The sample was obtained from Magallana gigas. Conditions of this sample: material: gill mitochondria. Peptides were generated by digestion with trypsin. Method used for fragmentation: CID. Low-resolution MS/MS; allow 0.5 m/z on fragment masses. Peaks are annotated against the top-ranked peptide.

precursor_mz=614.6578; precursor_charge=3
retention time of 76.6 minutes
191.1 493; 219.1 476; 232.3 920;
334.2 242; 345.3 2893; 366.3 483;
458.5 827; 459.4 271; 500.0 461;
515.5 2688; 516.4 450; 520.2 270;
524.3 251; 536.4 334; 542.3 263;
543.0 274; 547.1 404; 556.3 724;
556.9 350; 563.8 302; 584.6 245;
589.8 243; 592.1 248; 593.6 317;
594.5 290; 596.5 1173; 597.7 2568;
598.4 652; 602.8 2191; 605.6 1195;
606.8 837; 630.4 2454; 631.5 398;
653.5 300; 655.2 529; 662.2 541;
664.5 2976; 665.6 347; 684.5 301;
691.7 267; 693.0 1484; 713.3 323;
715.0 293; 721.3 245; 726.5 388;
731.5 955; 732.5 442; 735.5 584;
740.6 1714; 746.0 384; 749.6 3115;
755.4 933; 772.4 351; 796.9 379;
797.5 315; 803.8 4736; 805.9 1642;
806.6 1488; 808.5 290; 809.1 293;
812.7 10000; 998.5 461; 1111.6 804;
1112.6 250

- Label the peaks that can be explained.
  m/z 232.3: y2
m/z 345.3: y3
m/z 458.5: y4
m/z 515.5: y5
m/z 630.4: y6
m/z 731.5: y7
m/z 605.6: y11++
m/z 662.2: y12++
m/z 755.4: y13++
m/z 812.7: y14++
m/z 219.1: b2
m/z 334.2: b3
m/z 520.2: b4
m/z 998.5: b8
m/z 500.0: b8++
m/z 1111.6: b9
m/z 664.5: b11++
m/z 693.0: b12++
m/z 749.6: b13++
m/z 805.9: b14++
m/z 596.5: y11-H2O++
m/z 803.8: y14-H2O++
m/z 740.6: b13-H2O++
m/z 459.4: y4 isotope
m/z 516.4: y5 isotope
m/z 631.5: y6 isotope
m/z 732.5: y7 isotope
m/z 1112.6: b9 isotope

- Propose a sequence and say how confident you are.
  AFDWLHIDLTDGILGR
Probability correct: 99%
Next best: -

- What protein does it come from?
  Superoxide dismutase copper/zinc binding domain-containing protein (A0A8W8MFS9), residues 388 to 403 (not unique: other genes encoding it, 9).

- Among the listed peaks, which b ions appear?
  b2, b3, b4, b8, b9, b11, b12, b13 and b14.

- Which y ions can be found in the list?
  y2, y3, y4, y5, y6, y7, y11, y12, y13 and y14.